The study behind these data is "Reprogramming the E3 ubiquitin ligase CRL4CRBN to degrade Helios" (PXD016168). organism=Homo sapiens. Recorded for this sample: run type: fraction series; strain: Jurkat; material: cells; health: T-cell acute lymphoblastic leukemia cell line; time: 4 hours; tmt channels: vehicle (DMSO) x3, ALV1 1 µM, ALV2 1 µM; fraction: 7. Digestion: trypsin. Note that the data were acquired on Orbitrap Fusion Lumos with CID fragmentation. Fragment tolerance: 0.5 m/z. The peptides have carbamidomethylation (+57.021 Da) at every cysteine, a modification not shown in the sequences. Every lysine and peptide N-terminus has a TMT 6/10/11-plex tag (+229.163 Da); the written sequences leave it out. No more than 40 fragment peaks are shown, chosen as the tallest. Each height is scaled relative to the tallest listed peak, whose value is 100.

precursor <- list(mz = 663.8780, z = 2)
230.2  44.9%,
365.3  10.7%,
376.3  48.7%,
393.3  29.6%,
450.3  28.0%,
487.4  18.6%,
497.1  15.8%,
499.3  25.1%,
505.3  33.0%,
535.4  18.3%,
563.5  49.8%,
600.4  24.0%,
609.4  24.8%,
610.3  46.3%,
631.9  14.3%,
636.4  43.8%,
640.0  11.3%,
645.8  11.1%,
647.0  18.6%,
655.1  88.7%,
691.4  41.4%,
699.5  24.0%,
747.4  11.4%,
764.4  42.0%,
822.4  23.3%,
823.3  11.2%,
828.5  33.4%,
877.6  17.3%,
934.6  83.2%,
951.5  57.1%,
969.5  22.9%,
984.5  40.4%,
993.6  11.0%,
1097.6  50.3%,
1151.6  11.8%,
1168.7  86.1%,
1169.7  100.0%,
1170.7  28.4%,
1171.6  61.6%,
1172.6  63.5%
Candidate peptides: {"YGLQMEK": "near certain"}
PTMs: only the fixed ones
Elemental formula: C54[13C]8H101N11[15N]2O16S
Calculated mass: 1325.7419 Da
Observed mass: 1325.741 Da
Order not shown by the fragments: none
Ion assignments:
m/z 376.3: y1 +K
m/z 505.3: y2 +E
m/z 636.4: y3 +M
m/z 764.4: y4 +Q
m/z 877.6: y5 +L
m/z 934.6: y6 +G
m/z 393.3: b1 +Y
m/z 450.3: b2 +G
m/z 563.5: b3 +L
m/z 691.4: b4 +Q
m/z 822.4: b5 +M
m/z 951.5: b6 +E
m/z 487.4: y2-H2O
m/z 747.4: y4-NH3
m/z 365.3: a1
m/z 535.4: a3
m/z 655.1: p-H2O^2
m/z 823.3: b5+i